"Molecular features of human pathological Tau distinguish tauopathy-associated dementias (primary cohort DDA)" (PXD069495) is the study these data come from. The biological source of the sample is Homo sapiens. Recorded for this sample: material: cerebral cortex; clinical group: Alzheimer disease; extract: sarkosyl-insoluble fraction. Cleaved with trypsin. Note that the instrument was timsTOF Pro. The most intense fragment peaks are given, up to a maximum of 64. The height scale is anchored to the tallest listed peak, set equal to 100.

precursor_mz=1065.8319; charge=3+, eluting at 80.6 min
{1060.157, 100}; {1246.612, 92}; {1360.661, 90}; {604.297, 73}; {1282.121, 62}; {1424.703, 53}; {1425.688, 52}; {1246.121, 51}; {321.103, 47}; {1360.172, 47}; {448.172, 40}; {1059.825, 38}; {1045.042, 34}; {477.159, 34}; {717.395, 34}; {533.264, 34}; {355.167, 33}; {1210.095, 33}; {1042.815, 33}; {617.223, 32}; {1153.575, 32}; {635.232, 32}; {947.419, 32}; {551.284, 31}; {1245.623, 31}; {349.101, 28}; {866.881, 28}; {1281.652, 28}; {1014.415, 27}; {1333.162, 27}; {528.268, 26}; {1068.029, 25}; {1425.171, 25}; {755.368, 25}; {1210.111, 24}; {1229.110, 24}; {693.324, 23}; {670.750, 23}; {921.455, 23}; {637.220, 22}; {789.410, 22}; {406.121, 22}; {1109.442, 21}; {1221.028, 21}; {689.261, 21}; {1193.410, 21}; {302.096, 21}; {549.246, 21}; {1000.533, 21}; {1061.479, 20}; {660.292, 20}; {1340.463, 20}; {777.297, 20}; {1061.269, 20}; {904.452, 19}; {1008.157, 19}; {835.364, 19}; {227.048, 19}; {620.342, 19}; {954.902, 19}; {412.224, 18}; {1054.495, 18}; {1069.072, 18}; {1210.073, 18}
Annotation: 321.10 a2 | 349.10 b2 | 406.12 b3 | 477.16 b4 | 617.22 b6-H2O | 620.34 y6 | 635.23 b6 | 777.30 b8 | 1059.83 parent-H2O³⁺ | 1060.16 parent-NH3³⁺ | 1210.10 y22²⁺ | 1245.62 y23²⁺ | 1246.12 y23²⁺ 13C | 1246.61 y23²⁺ 13C2 | 1360.17 y26²⁺
Interpretation: C(+71.04)C(+71.04)GAGTAADTDMTTQLISSNLELHSLSTGR
Conf.: 60%
Neutral mass: 3194.474 Da